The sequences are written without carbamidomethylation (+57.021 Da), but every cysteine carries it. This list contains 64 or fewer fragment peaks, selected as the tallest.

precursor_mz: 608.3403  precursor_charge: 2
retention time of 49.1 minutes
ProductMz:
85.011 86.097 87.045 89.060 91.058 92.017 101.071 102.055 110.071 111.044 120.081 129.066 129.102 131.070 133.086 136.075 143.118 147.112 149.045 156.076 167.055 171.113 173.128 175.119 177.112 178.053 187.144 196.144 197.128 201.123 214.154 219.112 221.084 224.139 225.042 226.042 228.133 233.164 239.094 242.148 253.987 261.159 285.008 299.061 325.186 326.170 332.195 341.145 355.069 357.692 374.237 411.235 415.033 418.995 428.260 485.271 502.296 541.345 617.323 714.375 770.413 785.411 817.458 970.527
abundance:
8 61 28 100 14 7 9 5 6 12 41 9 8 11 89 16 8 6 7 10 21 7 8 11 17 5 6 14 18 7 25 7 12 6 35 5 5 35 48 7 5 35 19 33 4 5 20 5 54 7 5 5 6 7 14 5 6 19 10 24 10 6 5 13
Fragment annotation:
y1	147.112
y3	374.237
y5	617.323
y6^2	357.692
y7	785.411
b2	261.159
b3	332.195
b5	502.296
b7	714.375
y1-18	129.102
y4-17	485.271
a2	233.164
int AVA	242.148
int PN[+0.9840]Q	341.145
imm. L/I	86.097
imm. Q	101.071
imm. F	120.081
Peptide candidates:
- LFAVAPN[+0.9840]QNLK (highly likely, 90%)
Mods: deamidation on N7 | Formula: C56H90N14O16 | Calculated monoisotopic mass: 1214.6659 Da | Precursor mass error: +0.1 ppm | Intensity explained: 27% | Cleavages seen: 8 of 10 | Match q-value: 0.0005 | Protein's organism: Homo sapiens | Measured neutral mass: 1214.666 Da | Order taken from the database: L1-F2, N9-L10

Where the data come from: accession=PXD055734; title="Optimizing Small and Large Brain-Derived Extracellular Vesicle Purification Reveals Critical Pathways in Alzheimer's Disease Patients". Source species: Homo sapiens. Sample details: material: brain-derived extracellular vesicles (prefrontal cortex, post-mortem); clinical group: Alzheimer's disease; extract: enriched-small extracellular vesicles; brain dissociation enzyme: collagenase. Protease for the digest: trypsin. Instrument = Q Exactive; fragmentation = HCD.